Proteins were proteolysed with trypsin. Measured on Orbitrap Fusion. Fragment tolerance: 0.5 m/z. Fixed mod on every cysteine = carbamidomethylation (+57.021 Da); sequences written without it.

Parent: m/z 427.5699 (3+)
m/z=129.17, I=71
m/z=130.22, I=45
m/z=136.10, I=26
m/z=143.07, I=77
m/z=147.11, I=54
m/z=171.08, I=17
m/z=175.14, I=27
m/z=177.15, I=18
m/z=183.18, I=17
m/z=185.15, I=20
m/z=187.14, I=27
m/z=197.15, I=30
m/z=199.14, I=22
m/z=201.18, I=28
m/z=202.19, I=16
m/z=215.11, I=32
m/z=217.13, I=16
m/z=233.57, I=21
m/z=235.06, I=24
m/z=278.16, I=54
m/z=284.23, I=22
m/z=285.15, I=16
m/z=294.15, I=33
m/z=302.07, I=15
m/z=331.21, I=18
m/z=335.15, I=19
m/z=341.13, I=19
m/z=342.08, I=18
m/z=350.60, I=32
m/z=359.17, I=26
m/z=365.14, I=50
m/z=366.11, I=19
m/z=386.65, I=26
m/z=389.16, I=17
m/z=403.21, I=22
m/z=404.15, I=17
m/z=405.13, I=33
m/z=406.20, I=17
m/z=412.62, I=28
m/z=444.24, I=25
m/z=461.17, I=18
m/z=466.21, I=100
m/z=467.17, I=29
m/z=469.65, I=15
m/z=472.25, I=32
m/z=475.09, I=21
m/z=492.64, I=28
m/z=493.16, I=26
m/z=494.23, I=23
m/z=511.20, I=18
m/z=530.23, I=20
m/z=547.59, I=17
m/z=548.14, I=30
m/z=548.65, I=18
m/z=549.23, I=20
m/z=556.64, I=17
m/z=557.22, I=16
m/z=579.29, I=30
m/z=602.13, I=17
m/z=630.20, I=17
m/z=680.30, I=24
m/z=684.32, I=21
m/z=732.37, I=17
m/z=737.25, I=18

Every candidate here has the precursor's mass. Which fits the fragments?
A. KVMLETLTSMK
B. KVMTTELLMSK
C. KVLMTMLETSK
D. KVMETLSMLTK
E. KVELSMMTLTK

Answer: A
How many b and y ions match? 12 for A, 4 for B, 6 for C, 5 for D and 4 for E.

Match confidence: 0.99
Peak identities: y1-H2O+ (129.17); y1+ (147.11); y2+ (278.16); a3+ (331.21); b3-H2O+ or y6++ (341.13); b3+ (359.17); y3+ (365.14); y7++ (405.13); a4+ (444.24); y4+ (466.21); y4+ isotope (467.17); b4+ (472.25); y5+ (579.29); y6+ (680.30); b6-H2O+ (684.32)